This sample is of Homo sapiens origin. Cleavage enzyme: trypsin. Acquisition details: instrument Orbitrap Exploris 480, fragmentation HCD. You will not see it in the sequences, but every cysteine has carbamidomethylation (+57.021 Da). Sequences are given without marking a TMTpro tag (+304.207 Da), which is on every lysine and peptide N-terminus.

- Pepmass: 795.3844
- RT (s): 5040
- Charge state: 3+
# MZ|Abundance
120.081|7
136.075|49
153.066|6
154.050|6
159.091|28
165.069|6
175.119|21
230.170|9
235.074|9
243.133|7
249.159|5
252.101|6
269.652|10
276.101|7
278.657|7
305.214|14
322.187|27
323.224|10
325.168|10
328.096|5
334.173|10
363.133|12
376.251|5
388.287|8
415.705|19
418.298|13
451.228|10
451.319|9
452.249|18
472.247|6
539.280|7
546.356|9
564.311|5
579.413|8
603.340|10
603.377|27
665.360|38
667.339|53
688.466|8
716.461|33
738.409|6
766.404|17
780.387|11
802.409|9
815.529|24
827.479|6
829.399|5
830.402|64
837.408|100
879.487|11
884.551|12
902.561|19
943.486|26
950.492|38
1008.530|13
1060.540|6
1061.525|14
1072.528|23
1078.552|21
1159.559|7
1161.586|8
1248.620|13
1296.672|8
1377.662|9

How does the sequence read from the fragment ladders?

Precursor at m/z 795.3844 and 3+, hence neutral mass 2383.131 Da.

For the y series, read from the C-terminus and start from water plus a proton (19.018):
y1 175.119: +156.101 = R
y2 322.187: +147.068 = F
y3 451.228: +129.041 = E
y4 564.311: +113.083 = L/I
y5 665.360: +101.049 = T
y6 780.387: +115.027 = D
y7 837.408: +57.021 = G
y8 950.492: +113.084 = L/I
y9 1078.552: +128.060 = Q
Mass difference, last y ion to MH+: 1305.59 = a stretch that the mass alone does not identify

b ions: N-terminus first, starting mass one proton (1.007):
b1 452.249: +451.242 = M(+15.99) with the terminal +304.21
b2 539.280: +87.031 = S
b3 667.339: +128.059 = Q
b4 830.402: +163.063 = Y
b5 943.486: +113.084 = L/I
b6 1072.528: +129.042 = E
b7 1159.559: +87.031 = S

Given the precursor mass, the b ion at 1159.559 and the y ion at 1078.552 break bonds that are 147.03 apart: M(+15.99)

Assigned peptide M(ox)SQYLESM(ox)QIGDTIEFR, theoretical mass 2383.136 Da. Note that the steps do not separate L from I.

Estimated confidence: secure, 99%
Ions assigned:
120.081,imm. F
136.075,imm. Y
175.119,y1
235.074,int(SM(ox))
243.133,int(LE)
276.101,int(M(ox)Q)
305.214,tag ion
322.187,y2
363.133,int(SM(ox)Q)
451.228,y3
452.249,b1
539.280,b2
564.311,y4
603.340,b3-64
665.360,y5
667.339,b3
766.404,b4-64
780.387,y6
802.409,a4
830.402,b4
837.408,y7
879.487,b5-64
943.486,b5
950.492,y8
1008.530,b6-64
1060.540,y9-18
1061.525,y9-17
1072.528,b6
1078.552,y9
1159.559,b7
1161.586,y10-64
1248.620,y11-64
1377.662,y12-64